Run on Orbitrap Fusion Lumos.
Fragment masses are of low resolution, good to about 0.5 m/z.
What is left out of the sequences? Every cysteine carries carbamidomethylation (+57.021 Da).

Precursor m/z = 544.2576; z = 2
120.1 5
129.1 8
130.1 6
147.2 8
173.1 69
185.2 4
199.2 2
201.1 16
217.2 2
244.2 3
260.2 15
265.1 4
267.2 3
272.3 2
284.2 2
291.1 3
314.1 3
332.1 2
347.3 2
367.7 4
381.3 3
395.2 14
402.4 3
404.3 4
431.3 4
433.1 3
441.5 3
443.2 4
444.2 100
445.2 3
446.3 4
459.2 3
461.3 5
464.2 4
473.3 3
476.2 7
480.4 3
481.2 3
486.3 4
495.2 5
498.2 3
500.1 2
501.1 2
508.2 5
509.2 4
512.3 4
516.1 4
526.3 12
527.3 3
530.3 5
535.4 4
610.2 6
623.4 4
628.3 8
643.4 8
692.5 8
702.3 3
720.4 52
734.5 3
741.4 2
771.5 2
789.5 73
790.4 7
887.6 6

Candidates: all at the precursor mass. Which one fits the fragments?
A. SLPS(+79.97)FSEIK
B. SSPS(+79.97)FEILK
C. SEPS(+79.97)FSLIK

A
Totals of matched b and y ions: 10 for A, 4 for B and 7 for C.

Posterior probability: 0.99
Fragment annotation: 120.1 immonium F; 129.1 y1-H2O; 147.2 y1; 173.1 a2; 201.1 b2; 260.2 y2; 395.2 y7-H3PO4++; 444.2 y7++; 476.2 y4; 623.4 y5; 692.5 y6-H3PO4; 789.5 y7-H3PO4